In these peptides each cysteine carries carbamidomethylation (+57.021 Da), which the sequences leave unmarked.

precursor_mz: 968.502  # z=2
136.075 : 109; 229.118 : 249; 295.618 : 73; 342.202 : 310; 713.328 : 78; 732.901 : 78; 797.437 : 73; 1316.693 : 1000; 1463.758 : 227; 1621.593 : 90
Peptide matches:
- DLLMFPMEDISISVIGR: 90%
Chemical formula: C86H142N20O26S2; Calculated monoisotopic mass: 1934.9846 Da; Bonds covered: 4 of 16; Protein match: Dedicator of cytokinesis protein 11 (DOCK11, Q5JSL3); Measured neutral mass: 1934.989 Da; Residues the ladder does not order: D1-L2, P6-R17
Peak annotations: b(2)+ at 229.118, b(3)+ at 342.202, y(12)+ at 1316.693, y(13)+ at 1463.758

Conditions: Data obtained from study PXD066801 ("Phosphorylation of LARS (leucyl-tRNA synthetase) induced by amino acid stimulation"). Derived from Homo sapiens. Conditions of this sample: strain: HEK293T; material: cells; genotype: overexpression of FLAG-tagged LARS; extract: anti-FLAG affinity purification, in-gel digest of LARS band. Proteolysis: trypsin. Acquisition instrument: Orbitrap Eclipse.